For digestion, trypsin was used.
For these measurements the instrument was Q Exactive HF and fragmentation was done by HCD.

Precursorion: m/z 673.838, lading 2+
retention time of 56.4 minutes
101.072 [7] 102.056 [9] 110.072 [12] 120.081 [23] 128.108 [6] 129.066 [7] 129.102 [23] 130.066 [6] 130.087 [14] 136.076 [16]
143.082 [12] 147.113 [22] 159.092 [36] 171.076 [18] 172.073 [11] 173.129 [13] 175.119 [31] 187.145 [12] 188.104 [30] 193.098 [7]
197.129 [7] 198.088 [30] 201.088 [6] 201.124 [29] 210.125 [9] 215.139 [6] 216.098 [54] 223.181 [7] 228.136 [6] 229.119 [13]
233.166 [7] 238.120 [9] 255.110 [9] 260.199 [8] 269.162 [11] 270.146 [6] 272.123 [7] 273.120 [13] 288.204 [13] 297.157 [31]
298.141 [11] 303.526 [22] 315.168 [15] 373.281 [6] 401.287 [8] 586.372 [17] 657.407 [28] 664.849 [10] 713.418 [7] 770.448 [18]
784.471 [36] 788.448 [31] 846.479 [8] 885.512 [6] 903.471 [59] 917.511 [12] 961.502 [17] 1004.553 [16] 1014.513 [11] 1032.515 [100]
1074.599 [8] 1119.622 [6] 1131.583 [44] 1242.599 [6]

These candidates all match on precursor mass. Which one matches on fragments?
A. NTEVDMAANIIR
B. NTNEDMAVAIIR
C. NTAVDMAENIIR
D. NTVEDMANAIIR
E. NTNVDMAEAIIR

D (NTVEDMANAIIR).

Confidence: fairly high
Interpreted peaks:
imm E	102.056
int(TV-28)	173.129
y1	175.119
a2	188.104
b2-18	198.088
int(TV)	201.124
b2	216.098
int(VE)	229.119
y2	288.204
b3-18	297.157
b3-17	298.141
b3	315.168
y3	401.287
y5	586.372
y6	657.407
y7	788.448
y8	903.471
y9-18	1014.513
y9	1032.515
y10	1131.583